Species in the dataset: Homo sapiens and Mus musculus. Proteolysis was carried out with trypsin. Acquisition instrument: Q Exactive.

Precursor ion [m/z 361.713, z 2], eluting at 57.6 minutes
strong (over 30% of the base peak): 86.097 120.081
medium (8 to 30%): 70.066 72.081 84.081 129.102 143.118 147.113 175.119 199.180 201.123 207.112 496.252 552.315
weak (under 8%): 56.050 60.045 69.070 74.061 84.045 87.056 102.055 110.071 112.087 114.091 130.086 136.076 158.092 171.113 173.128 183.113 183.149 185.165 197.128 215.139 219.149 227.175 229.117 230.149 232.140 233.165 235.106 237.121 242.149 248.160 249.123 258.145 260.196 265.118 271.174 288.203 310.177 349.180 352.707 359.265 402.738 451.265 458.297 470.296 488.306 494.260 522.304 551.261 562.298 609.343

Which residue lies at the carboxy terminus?
Lysine (K).

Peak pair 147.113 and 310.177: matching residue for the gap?
A residue mass of 163.063, that of tyrosine (Y), matches the observed gap of 163.064.

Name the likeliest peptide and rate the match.
LGGKGYK (high)

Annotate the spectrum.
147.113 y1; 310.177 y2; 552.315 y5; 609.343 y6; 171.113 b2; 129.102 y1-H2O; 130.086 y1-NH3; 143.118 a2; 352.707 parent-H2O(2+); 84.081 immonium K-NH3; 86.097 immonium L/I; 136.076 immonium Y

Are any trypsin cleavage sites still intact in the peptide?
Missed after K4; count 1.

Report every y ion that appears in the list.
y1, y2, y5 and y6.

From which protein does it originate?
Cathepsin D (CTSD, P07339, Homo sapiens), residues 342 to 348.

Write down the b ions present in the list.
b2.